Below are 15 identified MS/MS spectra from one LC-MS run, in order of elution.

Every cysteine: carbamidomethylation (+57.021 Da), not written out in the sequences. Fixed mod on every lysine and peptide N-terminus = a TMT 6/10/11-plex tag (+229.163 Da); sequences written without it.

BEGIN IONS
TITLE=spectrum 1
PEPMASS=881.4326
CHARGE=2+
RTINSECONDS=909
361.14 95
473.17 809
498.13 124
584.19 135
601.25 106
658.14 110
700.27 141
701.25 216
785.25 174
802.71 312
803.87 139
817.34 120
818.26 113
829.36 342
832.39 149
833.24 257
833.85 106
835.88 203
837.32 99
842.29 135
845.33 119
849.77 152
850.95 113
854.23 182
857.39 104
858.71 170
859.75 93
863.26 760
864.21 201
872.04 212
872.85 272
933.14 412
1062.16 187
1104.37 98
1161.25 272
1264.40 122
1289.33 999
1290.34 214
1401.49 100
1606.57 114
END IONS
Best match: MHCCDEVQPK - confident
Theoretical neutral mass: 1760.8414 Da
Cleavages seen: 7 of 9
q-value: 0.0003
Neutral mass: 1760.851 Da
Fragment matches: b1 361.14; y2 473.17; b2 498.13; y3-NH3 584.19; y3 601.25; b3 658.14; y4 700.27; y9(2+) 701.25; y5 829.36; b5 933.14; b6 1062.16; y7 1104.37; b7 1161.25; y8 1264.40; b8 1289.33; b8+i 1290.34; y9 1401.49

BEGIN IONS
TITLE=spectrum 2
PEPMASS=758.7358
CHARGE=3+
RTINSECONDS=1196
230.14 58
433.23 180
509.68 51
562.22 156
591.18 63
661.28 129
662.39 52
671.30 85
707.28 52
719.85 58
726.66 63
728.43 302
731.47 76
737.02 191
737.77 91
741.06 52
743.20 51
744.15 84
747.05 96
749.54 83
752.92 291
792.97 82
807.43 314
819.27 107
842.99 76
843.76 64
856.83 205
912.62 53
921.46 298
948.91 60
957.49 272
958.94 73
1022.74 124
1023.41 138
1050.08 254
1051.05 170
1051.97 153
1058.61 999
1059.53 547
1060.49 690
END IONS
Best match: MNNTENCYKVEGK - confident
Theoretical neutral mass: 2273.1753 Da
Cleavages seen: 9 of 12
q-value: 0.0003
Neutral mass: 2273.186 Da
Fragment matches: y2 433.23; y5(2+) 509.68; y3 562.22; y6(2+) 591.18; y4 661.28; y4+i 662.39; y7(2+) 671.30; y8(2+) 728.43; prec-H2O(3+) 752.92; y9(2+) 792.97; b9(2+) 807.43; b5 819.27; b10(2+) 856.83; b11(2+) 921.46; y12(2+) 957.49

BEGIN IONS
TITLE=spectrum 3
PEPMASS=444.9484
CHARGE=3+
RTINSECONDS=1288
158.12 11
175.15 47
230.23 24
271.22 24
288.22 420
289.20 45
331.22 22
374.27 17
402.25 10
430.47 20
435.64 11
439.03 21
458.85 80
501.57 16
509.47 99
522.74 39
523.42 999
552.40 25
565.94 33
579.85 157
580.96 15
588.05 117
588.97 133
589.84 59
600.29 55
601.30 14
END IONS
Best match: TDLKELR - fairly confident; or TDLKEIR - doubtful
The sequence fits with Ile and with Leu.
Theoretical neutral mass: 1331.8178 Da
Cleavages seen: 4 of 6
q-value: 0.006
Neutral mass: 1331.823 Da
Fragment matches for the leading candidate: y1 175.15; y2-NH3 271.22; y2 288.22; b1 331.22; prec-H2O(3+) 439.03; b4(2+) 458.85; b5(2+) 523.42; b6(2+) 579.85

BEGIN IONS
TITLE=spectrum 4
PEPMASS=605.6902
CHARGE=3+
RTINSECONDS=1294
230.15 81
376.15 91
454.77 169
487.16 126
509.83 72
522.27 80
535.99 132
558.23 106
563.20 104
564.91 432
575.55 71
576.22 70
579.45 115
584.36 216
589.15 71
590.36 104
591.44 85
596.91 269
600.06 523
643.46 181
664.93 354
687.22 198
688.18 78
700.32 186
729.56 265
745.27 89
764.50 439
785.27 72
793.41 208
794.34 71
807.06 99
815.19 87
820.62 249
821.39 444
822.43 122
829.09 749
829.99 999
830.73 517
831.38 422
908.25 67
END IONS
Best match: QEAEQLKNQIR - confident
Theoretical neutral mass: 1814.0416 Da
Cleavages seen: 9 of 10
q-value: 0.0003
Neutral mass: 1814.049 Da
Fragment matches: b2 487.16; b3 558.23; y7(2+) 564.91; b7(2+) 643.46; y9(2+) 664.93; b4 687.22; b4+i 688.18; b8(2+) 700.32; y10(2+) 729.56; b9(2+) 764.50; b5 815.19; b10(2+) 821.39

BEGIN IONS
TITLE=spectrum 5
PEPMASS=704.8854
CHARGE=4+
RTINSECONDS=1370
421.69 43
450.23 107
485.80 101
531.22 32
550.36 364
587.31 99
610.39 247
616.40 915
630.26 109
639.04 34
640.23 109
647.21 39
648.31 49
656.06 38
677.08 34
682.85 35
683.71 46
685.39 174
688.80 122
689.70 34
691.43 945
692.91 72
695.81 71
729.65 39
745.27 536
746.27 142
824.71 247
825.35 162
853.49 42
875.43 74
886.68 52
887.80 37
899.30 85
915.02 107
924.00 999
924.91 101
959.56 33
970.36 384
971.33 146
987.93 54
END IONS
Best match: MVAVDPGAPTPEEHAQGAVTKPR - fairly confident
Theoretical neutral mass: 2815.5056 Da
Cleavages seen: 8 of 22
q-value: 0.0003
Neutral mass: 2815.512 Da
Fragment matches: b8(2+) 485.80; b3 531.22; y13(3+) 550.36; y15(3+) 616.40; b4 630.26; y16(3+) 640.23; b12-H2O(2+) 688.80; y18(3+) 691.43; b5 745.27; b5+i 746.27; y13(2+) 824.71; y14(2+) 875.43; b7 899.30; y15-H2O(2+) 915.02; y15(2+) 924.00; b8 970.36; b8+i 971.33; y17(2+) 987.93

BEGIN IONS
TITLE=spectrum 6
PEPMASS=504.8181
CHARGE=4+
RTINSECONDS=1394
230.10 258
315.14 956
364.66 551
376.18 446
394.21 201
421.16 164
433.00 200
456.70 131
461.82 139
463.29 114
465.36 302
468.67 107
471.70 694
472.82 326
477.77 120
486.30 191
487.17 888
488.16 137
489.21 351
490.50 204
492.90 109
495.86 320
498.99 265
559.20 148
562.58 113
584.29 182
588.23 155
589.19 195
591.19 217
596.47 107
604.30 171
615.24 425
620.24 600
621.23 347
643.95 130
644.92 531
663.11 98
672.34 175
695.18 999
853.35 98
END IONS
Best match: VRQDLVKDDIK - confident
Theoretical neutral mass: 2015.2348 Da
Cleavages seen: 6 of 10
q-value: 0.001
Neutral mass: 2015.243 Da
Fragment matches: b4(2+) 364.66; y1 376.18; b5(2+) 421.16; b6-H2O(2+) 461.82; y8(3+) 468.67; b8(3+) 471.70; y2 489.21; y6(2+) 588.23; y3 604.30; y7(2+) 644.92

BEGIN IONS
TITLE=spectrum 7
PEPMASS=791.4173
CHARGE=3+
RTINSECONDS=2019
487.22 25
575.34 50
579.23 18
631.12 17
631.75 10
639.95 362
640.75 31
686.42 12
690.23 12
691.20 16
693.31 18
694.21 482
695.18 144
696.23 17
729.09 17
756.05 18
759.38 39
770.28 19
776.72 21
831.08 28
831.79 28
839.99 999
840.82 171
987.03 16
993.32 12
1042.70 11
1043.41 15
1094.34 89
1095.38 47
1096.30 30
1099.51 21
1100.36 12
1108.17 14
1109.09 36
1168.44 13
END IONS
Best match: SYVDPSTDERLSYTQLLR - fairly confident
Theoretical neutral mass: 2371.2222 Da
Cleavages seen: 4 of 17
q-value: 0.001
Neutral mass: 2371.230 Da
Fragment matches: y9(2+) 575.34; y10(2+) 639.95; b4 694.21; b4+i 695.18; y14(2+) 839.99; b8 1094.34; b8+i 1095.38; b17(2+) 1099.51

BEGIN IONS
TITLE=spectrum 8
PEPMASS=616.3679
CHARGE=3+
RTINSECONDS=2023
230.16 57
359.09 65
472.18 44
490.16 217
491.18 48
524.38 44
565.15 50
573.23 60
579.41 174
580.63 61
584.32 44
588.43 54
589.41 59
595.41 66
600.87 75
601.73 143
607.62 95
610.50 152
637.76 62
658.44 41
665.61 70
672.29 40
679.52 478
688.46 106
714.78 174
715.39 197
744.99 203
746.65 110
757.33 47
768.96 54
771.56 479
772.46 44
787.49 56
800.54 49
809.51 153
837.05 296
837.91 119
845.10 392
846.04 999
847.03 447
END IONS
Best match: ELTVQKAEALMR - confident
Theoretical neutral mass: 1846.0752 Da
Cleavages seen: 9 of 11
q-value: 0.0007
Neutral mass: 1846.082 Da
Fragment matches: b1 359.09; y4 490.16; y4+i 491.18; y7(2+) 524.38; b3 573.23; b6(2+) or y8-H2O(2+) 579.41; y8(2+) 588.43; prec-H2O(3+) 610.50; y9(2+) 637.76; b4 672.29; b8(2+) 679.52; y10(2+) 688.46; b9(2+) 715.39; y11(2+) 744.99; b10(2+) 771.56; b5 800.54; b11(2+) 837.05

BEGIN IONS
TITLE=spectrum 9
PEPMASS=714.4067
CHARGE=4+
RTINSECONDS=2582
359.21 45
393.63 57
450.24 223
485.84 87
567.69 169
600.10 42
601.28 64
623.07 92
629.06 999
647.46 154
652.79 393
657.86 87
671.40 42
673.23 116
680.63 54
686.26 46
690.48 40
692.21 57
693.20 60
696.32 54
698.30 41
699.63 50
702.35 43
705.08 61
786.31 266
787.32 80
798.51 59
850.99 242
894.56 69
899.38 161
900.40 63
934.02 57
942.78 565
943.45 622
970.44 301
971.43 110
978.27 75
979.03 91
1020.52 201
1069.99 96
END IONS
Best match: NTLDLIAPSPADAQHWVLGLHK - fairly confident
Theoretical neutral mass: 2853.5907 Da
Cleavages seen: 6 of 21
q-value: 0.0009
Neutral mass: 2853.598 Da
Fragment matches: y1-NH3 359.21; b6(2+) 450.24; b7(2+) 485.84; y13(3+) 567.69; y15-H2O(3+) 623.07; y15(3+) 629.06; y16(3+) or b11-H2O(2+) 652.79; b4 673.23; y17(3+) 690.48; b5 786.31; b5+i 787.32; y13(2+) 850.99; y14(2+) 894.56; b6 899.38; b6+i 900.40; y15-H2O(2+) 934.02; y15(2+) 943.45; b7 970.44; b7+i 971.43; y16(2+) 979.03

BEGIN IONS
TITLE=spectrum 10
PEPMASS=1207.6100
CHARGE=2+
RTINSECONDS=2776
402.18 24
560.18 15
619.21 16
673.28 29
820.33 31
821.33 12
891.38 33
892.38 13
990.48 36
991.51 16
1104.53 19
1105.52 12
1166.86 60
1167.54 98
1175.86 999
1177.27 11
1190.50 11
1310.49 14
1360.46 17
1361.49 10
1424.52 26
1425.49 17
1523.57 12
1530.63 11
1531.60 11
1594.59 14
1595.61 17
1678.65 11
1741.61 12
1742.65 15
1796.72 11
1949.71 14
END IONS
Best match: GDSALFAVNGFNM[Oxidation]LINGGSER - fairly confident
Theoretical neutral mass: 2413.1899 Da
Cleavages seen: 8 of 20
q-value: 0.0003
Neutral mass: 2413.205 Da
Fragment matches: b2 402.18; b4 560.18; y6 619.21; b5 673.28; b6 820.33; b6+i 821.33; b7 891.38; b7+i 892.38; b8 990.48; b8+i 991.51; b9 1104.53; b9+i 1105.52; y13 1424.52; y13+i 1425.49

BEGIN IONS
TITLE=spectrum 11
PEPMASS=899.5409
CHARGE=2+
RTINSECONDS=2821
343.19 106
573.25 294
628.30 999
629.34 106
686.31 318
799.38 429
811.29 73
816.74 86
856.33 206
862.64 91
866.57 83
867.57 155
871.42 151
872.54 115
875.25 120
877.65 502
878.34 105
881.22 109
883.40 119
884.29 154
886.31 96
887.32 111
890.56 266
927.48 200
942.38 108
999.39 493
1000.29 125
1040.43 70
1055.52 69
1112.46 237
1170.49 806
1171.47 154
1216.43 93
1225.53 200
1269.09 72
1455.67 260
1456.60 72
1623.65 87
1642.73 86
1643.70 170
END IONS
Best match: LTELLGAQDGALLVR - confident
Theoretical neutral mass: 1797.0563 Da
Cleavages seen: 8 of 14
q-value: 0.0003
Neutral mass: 1797.067 Da
Fragment matches: b1 343.19; b3 573.25; y6 628.30; y6+i 629.34; b4 686.31; b5 799.38; b6 856.33; y8 871.42; prec-H2O(2+) 890.56; b7 927.48; y9 942.38; y10 999.39; y10+i 1000.29; b8 1055.52; y11 1112.46; b9 1170.49; b9+i 1171.47; y12 1225.53; y14 1455.67; y14+i 1456.60

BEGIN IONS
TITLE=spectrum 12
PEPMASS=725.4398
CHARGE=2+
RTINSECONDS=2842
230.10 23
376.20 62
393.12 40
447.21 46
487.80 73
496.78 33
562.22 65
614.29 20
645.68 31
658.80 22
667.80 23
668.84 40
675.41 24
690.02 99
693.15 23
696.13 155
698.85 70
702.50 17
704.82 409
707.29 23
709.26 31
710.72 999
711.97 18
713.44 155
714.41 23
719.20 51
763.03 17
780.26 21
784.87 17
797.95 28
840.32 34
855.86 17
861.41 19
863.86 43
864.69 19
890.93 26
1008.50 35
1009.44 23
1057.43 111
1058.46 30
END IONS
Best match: YPVWLWK - fairly confident
Theoretical neutral mass: 1448.8586 Da
Cleavages seen: 5 of 6
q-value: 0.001
Neutral mass: 1448.865 Da
Fragment matches: y1 376.20; b1 393.12; y2 562.22; y3 675.41; y4 861.41; y6 1057.43; y6+i 1058.46

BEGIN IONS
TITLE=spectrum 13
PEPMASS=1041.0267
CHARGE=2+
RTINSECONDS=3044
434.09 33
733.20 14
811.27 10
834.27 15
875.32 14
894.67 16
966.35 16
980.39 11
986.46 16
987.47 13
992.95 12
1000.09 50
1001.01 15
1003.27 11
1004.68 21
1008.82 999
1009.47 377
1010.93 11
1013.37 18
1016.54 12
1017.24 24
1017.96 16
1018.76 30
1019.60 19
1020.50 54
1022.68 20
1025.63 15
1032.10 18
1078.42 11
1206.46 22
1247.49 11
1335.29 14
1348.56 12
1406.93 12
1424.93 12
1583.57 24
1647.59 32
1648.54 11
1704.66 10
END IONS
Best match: M[Oxidation]QQLEQMLTALDQMR - fairly confident
Theoretical neutral mass: 2080.0318 Da
Cleavages seen: 4 of 14
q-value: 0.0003
Neutral mass: 2080.039 Da
Fragment matches: y3 434.09; y6 733.20; y10 1206.46; b8 1247.49; b9 1348.56; b12 1647.59; b12+i 1648.54

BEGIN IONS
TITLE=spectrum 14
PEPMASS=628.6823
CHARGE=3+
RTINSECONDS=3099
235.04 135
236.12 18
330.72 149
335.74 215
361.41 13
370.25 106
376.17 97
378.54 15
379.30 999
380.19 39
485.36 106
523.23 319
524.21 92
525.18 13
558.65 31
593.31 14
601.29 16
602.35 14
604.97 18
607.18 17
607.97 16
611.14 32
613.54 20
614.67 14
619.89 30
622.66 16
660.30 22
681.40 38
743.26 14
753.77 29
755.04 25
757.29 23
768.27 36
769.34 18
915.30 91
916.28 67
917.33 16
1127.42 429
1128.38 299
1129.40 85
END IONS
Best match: MFFLFPDPHFK - confident
Theoretical neutral mass: 1883.0210 Da
Cleavages seen: 6 of 10
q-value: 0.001
Neutral mass: 1883.025 Da
Fragment matches: y3(2+) 330.72; y1 376.17; y4(2+) 379.30; y6(2+) 485.36; y2 523.23; y2+i 524.21; y7(2+) 558.65; y3 660.30; b9(2+) 681.40; b10(2+) 755.04; y4 757.29; b4 768.27; b4+i 769.34; b5 915.30; b5+i 916.28; b7 1127.42; b7+i 1128.38

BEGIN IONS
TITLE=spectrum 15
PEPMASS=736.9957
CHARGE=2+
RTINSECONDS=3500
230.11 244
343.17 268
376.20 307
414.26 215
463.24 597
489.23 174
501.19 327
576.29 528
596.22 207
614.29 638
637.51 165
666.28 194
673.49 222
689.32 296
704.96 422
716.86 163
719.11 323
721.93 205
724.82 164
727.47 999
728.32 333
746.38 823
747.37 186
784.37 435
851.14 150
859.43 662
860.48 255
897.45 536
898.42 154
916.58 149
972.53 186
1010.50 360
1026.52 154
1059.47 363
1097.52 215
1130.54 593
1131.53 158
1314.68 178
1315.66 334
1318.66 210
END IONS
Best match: IASLLGLLSK - confident
Theoretical neutral mass: 1471.9743 Da
Cleavages seen: 9 of 9
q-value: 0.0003
Neutral mass: 1471.977 Da
Fragment matches: b1 343.17; y1 376.20; b2 414.26; y2 463.24; b3 501.19; y3 576.29; b4-H2O 596.22; b4 614.29; y4 689.32; y5 746.38; y5+i 747.37; b6 784.37; y6 859.43; y6+i 860.48; b7 897.45; b7+i 898.42; y7 972.53; b8 1010.50; y8 1059.47; b9 1097.52; y9 1130.54; y9+i 1131.53

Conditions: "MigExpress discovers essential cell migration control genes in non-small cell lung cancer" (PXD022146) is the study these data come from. The sample under study is from Homo sapiens. The digesting enzyme was trypsin. The measurements used Orbitrap Fusion Lumos as the mass spectrometer and CID for fragmentation. Fragments were measured at unit resolution, so match them within 0.5 m/z.